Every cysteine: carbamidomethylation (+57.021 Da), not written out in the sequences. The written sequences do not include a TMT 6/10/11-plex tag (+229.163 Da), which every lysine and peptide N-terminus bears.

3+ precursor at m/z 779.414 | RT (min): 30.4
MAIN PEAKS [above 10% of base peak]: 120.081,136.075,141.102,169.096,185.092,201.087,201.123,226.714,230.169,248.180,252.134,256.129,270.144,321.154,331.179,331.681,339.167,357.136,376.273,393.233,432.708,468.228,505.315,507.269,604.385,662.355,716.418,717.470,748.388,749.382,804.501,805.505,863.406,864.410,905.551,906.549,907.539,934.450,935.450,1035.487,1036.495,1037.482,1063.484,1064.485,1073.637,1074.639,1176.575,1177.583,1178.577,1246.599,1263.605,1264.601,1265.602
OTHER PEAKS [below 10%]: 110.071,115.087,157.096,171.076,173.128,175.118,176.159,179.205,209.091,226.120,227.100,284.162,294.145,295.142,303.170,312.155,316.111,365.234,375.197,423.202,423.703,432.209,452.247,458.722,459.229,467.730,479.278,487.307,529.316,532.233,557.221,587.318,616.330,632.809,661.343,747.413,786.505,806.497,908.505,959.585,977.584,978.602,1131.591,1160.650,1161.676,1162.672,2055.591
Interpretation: YNPGSDAEISPATSLVEK (confidence 99%)
PTMs: only the fixed ones; Formula: C97[13C]8H168N22[15N]2O35; Bonds covered: 15 of 17; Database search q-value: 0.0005; Observed mass: 2335.220 Da; Peptide ends: one end was not made by the enzyme
Marked peaks: 136.08 = imm Y, 230.17 = tag ion, 252.13 = PAT-H2O internal, 256.13 = SPA internal, 270.14 = PAT internal, 316.11 = DAE internal, 357.14 = PGSD internal, 365.23 = a1, 376.27 = y1, 393.23 = b1, 479.28 = a2, 487.31 = y2-H2O, 505.32 = y2, 507.27 = b2, 557.22 = PGSDAE internal, 604.39 = y3, 661.34 = b4, 717.47 = y4, 748.39 = b5, 749.38 = b5 isotope, 786.51 = y5-H2O, 804.50 = y5, 863.41 = b6, 905.55 = y6, 934.45 = b7, 935.45 = b7 isotope, 1035.49 = a8, 1063.48 = b8, 1073.64 = y8, 1160.65 = y9, 1176.58 = b9, 1263.61 = b10, 1264.60 = b10 isotope, 1265.60 = b10 2nd isotope

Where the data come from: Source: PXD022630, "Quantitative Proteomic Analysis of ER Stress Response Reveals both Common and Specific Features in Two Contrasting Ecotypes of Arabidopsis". The sample under study is from Arabidopsis thaliana. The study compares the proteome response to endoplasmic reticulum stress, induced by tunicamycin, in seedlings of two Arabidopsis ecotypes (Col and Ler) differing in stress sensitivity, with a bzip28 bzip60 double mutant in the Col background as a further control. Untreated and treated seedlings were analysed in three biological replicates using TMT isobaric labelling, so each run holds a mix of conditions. Recorded for this sample: material: whole seedlings. Digestion enzyme: trypsin. Recorded with HCD fragmentation (instrument: Q Exactive).